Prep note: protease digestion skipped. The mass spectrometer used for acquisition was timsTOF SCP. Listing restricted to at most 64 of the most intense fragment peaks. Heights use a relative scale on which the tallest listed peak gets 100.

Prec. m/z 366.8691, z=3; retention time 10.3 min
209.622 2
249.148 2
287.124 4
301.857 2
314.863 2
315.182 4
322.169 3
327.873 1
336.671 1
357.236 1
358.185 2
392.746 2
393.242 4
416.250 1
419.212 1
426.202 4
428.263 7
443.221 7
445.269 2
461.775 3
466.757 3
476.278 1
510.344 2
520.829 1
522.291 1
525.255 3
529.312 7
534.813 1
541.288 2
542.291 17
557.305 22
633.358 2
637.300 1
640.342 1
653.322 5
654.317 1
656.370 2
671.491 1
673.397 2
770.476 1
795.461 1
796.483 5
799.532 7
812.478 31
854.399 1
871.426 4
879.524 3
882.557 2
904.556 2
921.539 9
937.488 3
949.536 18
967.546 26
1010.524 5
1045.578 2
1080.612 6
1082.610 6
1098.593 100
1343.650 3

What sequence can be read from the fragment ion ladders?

The uncharged mass of the precursor at m/z 366.8691 (3+) is 1097.585 Da.

y series read C-terminus first; origin at water plus a proton (19.018):
y2 287.124: +268.106 = possibly H + M (order not shown)
y3 443.221: +156.097 = R
y4 542.291: +99.070 = V
Last y ion to MH+: 556.30 = an unassigned stretch

Reading the b ions from the N-terminus, with a proton (1.007) as the start:
b(n) 315.182: +314.175 = possibly K + W (order not shown)
b(n) 428.263: +113.081 = L/I
b(n) 557.305: +129.042 = E
b(n) 656.370: +99.065 = V
b(n) 812.478: +156.108 = R
b(n) 949.536: +137.058 = H
MH+ less water exceeds the last b ion by 131.05, corresponding to M

Reading, N- to C-terminus: (314.175 Da)LEVRHM (unresolved stretches are given as masses). Leu and Ile weigh the same, so both are written L.

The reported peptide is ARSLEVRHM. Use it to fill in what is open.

ARS accounts for the 314.175 gap (calc. 314.170).
The peptide's calculated mass is 1097.576 Da.

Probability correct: 0.99
Matched peaks: 287.12 (y2) | 315.18 (b3) | 393.24 (VRH internal) | 426.20 (y3-NH3) | 428.26 (b4) | 443.22 (y3) | 466.76 (b8-NH3^2+) | 525.26 (y4-NH3) | 529.31 (a5) | 542.29 (y4) | 557.31 (b5) | 653.32 (y5-H2O) | 654.32 (y5-NH3) | 656.37 (b6) | 795.46 (b7-NH3) | 812.48 (b7) | 921.54 (a8) | 949.54 (b8) | 1010.52 (y8-NH3) | 1098.59 (parent)